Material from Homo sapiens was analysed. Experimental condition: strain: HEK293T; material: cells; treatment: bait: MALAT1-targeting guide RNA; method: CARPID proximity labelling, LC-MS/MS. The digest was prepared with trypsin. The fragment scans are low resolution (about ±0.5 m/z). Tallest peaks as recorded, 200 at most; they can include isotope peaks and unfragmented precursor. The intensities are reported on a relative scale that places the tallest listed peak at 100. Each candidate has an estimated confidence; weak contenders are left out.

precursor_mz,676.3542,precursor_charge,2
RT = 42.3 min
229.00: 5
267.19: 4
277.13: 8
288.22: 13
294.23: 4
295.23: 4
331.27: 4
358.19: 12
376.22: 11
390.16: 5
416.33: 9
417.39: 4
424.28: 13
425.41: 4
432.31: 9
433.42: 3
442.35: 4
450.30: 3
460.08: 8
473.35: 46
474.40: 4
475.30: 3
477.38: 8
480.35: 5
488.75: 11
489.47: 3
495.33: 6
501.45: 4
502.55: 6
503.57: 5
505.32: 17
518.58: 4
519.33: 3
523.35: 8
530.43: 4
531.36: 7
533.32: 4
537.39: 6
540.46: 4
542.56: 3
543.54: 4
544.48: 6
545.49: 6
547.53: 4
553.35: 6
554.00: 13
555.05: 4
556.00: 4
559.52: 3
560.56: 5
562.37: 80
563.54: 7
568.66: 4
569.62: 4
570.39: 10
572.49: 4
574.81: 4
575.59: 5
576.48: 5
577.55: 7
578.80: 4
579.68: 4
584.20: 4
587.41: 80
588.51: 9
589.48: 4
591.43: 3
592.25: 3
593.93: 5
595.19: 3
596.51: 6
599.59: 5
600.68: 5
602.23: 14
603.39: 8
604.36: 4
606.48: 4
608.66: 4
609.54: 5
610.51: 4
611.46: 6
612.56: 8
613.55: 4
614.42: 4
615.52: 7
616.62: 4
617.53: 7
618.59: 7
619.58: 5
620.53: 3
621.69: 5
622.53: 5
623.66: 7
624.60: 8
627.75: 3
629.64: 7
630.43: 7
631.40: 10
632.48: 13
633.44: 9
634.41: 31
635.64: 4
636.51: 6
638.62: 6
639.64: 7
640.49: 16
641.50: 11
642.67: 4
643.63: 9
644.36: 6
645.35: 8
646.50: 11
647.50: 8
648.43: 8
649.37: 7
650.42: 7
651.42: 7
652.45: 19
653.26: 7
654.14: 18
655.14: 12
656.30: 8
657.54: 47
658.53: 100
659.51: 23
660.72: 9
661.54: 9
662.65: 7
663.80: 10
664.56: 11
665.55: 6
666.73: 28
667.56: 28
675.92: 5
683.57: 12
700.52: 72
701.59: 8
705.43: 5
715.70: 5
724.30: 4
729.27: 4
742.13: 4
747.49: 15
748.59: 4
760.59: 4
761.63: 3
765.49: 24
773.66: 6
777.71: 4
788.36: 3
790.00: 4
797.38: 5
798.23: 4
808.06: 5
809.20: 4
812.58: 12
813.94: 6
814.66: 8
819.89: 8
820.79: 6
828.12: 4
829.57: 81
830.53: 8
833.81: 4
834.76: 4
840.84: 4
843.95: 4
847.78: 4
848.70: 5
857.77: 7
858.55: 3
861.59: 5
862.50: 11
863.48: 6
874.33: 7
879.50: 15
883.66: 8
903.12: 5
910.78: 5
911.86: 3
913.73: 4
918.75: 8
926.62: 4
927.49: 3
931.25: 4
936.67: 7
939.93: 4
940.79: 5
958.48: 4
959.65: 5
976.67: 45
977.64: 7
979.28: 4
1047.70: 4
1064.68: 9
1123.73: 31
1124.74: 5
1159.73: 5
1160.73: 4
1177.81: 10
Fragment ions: y2 288.22, y3 416.33, y4 473.35, y5 587.41, y6 700.52, y7 829.57, y8 976.67, y9 1123.73, y9^2+ 562.37, b3 376.22, b4 523.35, b5 652.45, b6 765.49, b7 879.50, b9 1064.68, b10 1177.81, y5-17 570.39, b3-18 358.19, b4-18 505.32, b5-18 634.41, b6-18 747.49, b7-17 862.50, b10-18 1159.73, a4 495.33, parent-18^2+ 667.56, y4 iso1 474.40, y5 iso1 588.51, b5 iso1 653.26, y6 iso1 701.59, b6-18 iso1 748.59, y7 iso1 830.53, b7-17 iso1 863.48, y8 iso1 977.64, y9 iso1 1124.74
Rank 1: Q[+0.9840]VFFELNGQLR
ID confidence: almost certain
Monoisotopic mass: 1350.6932 Da; Cleavages seen: 9 of 10; Protein match: Pyruvate carboxylase, mitochondrial (PC, P11498); Protein positions: 1075-1085; Measured neutral mass: 1350.694 Da; Order taken from the database: Q1-V2